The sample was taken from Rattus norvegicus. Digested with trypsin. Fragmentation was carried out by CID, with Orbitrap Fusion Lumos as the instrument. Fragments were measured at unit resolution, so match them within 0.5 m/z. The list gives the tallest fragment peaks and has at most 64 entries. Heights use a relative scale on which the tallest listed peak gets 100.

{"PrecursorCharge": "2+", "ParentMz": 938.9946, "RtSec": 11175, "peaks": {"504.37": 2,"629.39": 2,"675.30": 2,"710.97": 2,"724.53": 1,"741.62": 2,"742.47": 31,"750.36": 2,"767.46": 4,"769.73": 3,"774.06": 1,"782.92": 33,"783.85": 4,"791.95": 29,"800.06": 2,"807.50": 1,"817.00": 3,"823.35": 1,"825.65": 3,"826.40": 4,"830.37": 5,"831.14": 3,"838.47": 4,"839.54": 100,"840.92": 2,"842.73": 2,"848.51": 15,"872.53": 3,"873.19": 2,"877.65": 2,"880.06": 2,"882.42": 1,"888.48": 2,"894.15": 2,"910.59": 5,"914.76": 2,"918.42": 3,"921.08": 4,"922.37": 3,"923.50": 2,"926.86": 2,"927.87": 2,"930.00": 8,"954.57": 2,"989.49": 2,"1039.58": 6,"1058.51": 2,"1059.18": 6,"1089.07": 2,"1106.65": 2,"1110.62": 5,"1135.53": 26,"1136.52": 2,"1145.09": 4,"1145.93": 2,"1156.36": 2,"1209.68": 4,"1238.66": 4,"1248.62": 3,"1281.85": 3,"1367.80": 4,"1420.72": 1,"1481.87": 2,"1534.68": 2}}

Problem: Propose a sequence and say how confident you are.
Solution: [TMT6plex]-LQGTLPAEAQENTLY (secure)

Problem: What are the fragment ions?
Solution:
767.46 → y6
838.47 → y7
1135.53 → y10
1248.62 → y11
629.39 → b4
742.47 → b5
839.54 → b6
910.59 → b7
1039.58 → b8
1110.62 → b9
1238.66 → b10
1367.80 → b11
1481.87 → b12
930.00 → precursor-H2O^2
1136.52 → y10 isotope

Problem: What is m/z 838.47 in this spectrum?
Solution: m/z 838.47 corresponds to y7, i.e. the last 7 residues (AQENTLY), charge 1+.

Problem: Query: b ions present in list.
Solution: b4, b5, b6, b7, b8, b9, b10, b11 and b12.